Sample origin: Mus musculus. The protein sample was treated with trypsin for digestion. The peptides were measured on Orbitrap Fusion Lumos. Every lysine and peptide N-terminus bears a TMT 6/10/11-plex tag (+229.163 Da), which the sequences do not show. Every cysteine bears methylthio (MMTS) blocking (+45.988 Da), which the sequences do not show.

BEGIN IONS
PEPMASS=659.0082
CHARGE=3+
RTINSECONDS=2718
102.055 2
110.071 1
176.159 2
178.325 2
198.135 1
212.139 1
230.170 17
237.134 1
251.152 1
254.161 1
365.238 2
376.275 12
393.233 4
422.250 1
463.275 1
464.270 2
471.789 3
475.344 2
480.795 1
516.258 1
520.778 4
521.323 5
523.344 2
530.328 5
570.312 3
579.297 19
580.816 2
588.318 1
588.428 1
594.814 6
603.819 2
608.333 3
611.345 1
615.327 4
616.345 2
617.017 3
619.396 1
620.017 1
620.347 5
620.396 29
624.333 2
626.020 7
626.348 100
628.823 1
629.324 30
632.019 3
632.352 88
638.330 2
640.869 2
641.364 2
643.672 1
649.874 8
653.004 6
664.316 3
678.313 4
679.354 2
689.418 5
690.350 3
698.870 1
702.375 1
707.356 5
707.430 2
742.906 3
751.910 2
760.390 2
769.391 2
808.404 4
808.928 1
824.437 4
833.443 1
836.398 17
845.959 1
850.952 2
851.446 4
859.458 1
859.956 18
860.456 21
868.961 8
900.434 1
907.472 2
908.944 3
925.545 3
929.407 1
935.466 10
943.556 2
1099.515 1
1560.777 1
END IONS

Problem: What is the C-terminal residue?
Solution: Lysine, K.

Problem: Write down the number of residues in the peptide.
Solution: The peptide has 12 residues.

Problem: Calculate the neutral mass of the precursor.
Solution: From (m/z − 1.00728) × 3 we get 1974.003 Da.

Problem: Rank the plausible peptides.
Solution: YADQEVPRS(ph)PFK
Conf.: very strong, 99%

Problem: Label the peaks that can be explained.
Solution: 626.35 is precursor-H3PO4+++ | 629.32 is b9-H3PO4++ | 620.40 is y3 | 579.30 is b3 | 836.40 is b5 | 230.17 is cleaved tag | 376.28 is y1 | 935.47 is b6 | 649.87 is y9-H3PO4++ | 653.00 is precursor-H2O+++ | 594.81 is b8++ | 521.32 is y7-H3PO4++ | 707.36 is b4 | 689.42 is y4-H3PO4 | 520.78 is y6++ | 678.31 is b9++ | 393.23 is b1 | 808.40 is a5 | 570.31 is y7++ | 742.91 is y11-H3PO4++ | 471.79 is y6-H3PO4++ | 690.35 is y9-NH3++ | 523.34 is y2 | 464.27 is b2 | 365.24 is a1 | 769.39 is y4-H2O | 907.47 is a6 | 102.06 is imm(E) | 254.16 is internal-PR

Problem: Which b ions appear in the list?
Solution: b1, b2, b3, b4, b5, b6, b8 and b9.